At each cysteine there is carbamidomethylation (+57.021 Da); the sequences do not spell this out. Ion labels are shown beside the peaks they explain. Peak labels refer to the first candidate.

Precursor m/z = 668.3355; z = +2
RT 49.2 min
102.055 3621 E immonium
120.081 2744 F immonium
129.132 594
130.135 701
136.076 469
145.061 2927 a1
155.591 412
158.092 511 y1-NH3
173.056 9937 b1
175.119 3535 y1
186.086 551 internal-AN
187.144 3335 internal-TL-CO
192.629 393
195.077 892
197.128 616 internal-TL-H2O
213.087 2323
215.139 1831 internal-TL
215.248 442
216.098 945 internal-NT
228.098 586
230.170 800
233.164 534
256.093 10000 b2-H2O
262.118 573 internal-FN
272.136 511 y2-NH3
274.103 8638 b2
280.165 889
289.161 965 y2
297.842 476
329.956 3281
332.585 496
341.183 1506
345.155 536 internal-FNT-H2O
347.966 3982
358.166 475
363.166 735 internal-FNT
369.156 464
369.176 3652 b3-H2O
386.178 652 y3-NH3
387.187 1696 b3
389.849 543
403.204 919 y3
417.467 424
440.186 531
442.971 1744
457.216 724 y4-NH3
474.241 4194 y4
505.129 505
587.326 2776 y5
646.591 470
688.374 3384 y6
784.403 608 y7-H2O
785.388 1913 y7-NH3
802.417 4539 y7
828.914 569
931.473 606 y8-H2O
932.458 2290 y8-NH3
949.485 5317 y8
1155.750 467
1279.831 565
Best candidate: (carb)-ETLFNTLANNR
Probability: 99%
Next best: none
Mods: carbamylation on the N-terminus
Monoisotopic mass: 1334.6579 Da

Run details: Organism(s): Homo sapiens. Human lung cancer cell line U1810 was transfected with a miR-372-3p mimic (AAGUGC seed motif) or a control siRNA, in biological triplicate. Proteome changes were measured by TMT-10plex labelling with HiRIEF fractionation to find targets of AAGUGC-microRNAs. FASP tryptic digestion, TMT-10plex labelling, pooled and separated by HiRIEF isoelectric focusing (IPG strips), fractions run on nano C18 LC with Q Exactive, HCD MS/MS top 5. Recorded for this sample: strain: U1810; material: lung cancer cell line cells; time: 32 h after transfection; method: TMT-10plex, HiRIEF, Q Exactive. The protease here was trypsin. The fragmentation method was HCD.